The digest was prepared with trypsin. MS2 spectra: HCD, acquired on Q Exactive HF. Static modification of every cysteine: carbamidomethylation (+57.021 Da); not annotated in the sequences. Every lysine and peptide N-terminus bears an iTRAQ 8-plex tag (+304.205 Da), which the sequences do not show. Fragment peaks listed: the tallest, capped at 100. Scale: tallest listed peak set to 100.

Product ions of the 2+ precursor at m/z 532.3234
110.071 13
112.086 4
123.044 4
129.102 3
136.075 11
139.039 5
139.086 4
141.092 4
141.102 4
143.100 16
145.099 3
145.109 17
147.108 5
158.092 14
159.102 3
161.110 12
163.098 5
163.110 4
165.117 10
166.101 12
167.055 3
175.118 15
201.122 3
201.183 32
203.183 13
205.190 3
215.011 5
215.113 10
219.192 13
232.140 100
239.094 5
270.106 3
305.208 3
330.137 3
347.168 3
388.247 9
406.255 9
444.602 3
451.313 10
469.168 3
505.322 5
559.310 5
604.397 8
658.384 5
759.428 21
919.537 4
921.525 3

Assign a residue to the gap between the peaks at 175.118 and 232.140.
Observed 57.022, residue mass 57.021, matched to glycine (G).

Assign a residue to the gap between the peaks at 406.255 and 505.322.
Gap of 99.067 observed, consistent with residue mass 99.068 for valine (V).

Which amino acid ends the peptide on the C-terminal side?
R, arginine.

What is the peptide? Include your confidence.
* TVVIDGR [firm]

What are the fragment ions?
232.140  y2
175.118  y1
158.092  y1-NH3
215.113  y2-NH3
406.255  b1
604.397  b3
505.322  b2
658.384  y6
559.310  y5
112.086  imm(R-NH3)
330.137  y3-NH3
347.168  y3